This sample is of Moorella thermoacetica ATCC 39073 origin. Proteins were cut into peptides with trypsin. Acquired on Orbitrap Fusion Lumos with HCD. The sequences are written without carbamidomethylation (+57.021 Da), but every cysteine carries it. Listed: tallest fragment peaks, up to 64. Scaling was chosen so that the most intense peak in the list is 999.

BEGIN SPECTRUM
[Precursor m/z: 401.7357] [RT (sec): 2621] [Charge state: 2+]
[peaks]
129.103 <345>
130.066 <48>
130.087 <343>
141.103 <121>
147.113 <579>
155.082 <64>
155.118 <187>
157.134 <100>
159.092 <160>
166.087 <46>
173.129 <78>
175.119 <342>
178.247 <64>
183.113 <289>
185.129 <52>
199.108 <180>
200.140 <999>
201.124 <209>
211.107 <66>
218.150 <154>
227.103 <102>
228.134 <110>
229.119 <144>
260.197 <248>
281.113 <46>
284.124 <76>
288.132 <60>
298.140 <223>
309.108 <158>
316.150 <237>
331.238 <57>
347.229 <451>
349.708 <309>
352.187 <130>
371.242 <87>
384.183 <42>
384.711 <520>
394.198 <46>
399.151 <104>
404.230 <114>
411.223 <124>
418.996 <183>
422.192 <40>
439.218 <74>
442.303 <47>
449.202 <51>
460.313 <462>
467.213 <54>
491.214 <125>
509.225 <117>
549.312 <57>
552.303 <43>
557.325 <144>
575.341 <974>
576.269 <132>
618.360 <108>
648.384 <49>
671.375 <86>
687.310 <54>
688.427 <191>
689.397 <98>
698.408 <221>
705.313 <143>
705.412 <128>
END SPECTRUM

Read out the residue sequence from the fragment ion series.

The precursor ion at m/z 401.7357 carries charge 2+, so its neutral mass is 801.457 Da.

y series, read from the C-terminus, starting from water plus a proton (19.018):
y1 147.113: +128.095 = K
y2 260.197: +113.084 = L/I
y3 347.229: +87.032 = S
y4 460.313: +113.084 = L/I
y5 575.341: +115.028 = D
y6 688.427: +113.086 = L/I
Subtract the last y ion from the whole peptide (MH+): 114.04 = N

The match is the peptide NLDLSIK. Its calculated mass is 801.460 Da. The ladders do not distinguish L from I.

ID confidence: very high, 99%
Annotated peaks: 129.103 is y1-H2O, 130.087 is y1-NH3, 147.113 is y1, 173.129 is internal-LS-CO, 183.113 is internal-LS-H2O, 200.140 is a2, 201.124 is internal-LS, 211.107 is b2-NH3, 228.134 is b2, 229.119 is internal-LD, 260.197 is y2, 298.140 is internal-DLS-H2O, 316.150 is internal-DLS, 347.229 is y3, 439.218 is b4-NH3, 442.303 is y4-H2O, 460.313 is y4, 557.325 is y5-H2O, 575.341 is y5, 688.427 is y6